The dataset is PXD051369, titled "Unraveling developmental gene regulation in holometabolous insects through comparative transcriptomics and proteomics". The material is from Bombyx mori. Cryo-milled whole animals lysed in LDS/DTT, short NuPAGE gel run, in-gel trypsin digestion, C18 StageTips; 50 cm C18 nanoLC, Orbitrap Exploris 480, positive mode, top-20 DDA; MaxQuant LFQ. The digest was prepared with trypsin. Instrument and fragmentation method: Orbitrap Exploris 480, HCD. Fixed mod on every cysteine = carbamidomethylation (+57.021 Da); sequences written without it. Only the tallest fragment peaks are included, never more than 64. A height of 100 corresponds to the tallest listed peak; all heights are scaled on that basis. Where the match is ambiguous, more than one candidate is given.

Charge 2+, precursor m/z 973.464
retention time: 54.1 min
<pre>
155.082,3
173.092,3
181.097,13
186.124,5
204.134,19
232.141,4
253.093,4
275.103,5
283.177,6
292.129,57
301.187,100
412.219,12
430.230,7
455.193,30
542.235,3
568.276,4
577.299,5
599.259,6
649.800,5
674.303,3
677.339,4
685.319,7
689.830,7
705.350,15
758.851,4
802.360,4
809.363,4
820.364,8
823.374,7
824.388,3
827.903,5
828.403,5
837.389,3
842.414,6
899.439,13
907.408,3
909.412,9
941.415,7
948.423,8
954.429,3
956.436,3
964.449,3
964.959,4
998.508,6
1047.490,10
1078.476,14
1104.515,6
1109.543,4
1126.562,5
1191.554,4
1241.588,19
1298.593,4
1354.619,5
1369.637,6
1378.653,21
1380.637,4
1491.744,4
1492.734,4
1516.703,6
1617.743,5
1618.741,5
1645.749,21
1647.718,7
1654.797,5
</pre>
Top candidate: YQYIHDQVGHGAFEPGK
Match probability: 0.99
Other candidates: n/a
Molecular formula: C89H124N24O26
Theoretical neutral mass: 1944.9119 Da
Measured neutral mass: 1944.913 Da
Peptide ends: one end was not made by the enzyme
Fragment ions: [(155.082, "PG internal"), (186.124, "y2-18"), (204.134, "y2"), (253.093, "HD internal"), (275.103, "b2-17"), (283.177, "y3-18"), (292.129, "b2"), (301.187, "y3"), (412.219, "y4-18"), (430.230, "y4"), (455.193, "b3"), (568.276, "b4"), (577.299, "y5"), (649.800, "b11^2+"), (685.319, "b12^2+"), (689.830, "y13^2+"), (758.851, "b13^2+"), (802.360, "b6-18"), (820.364, "b6"), (823.374, "b14^2+"), (827.903, "y15^2+"), (828.403, "y15^2+ iso1"), (842.414, "y8"), (899.439, "y9"), (948.423, "b7"), (964.959, "parent-17^2+"), (998.508, "y10"), (1047.490, "b8"), (1104.515, "b9"), (1109.543, "y11-17"), (1126.562, "y11"), (1298.593, "b11"), (1369.637, "b12"), (1378.653, "y13"), (1491.744, "y14"), (1516.703, "b13"), (1617.743, "a14"), (1618.741, "a14 iso1"), (1645.749, "b14"), (1654.797, "y15")]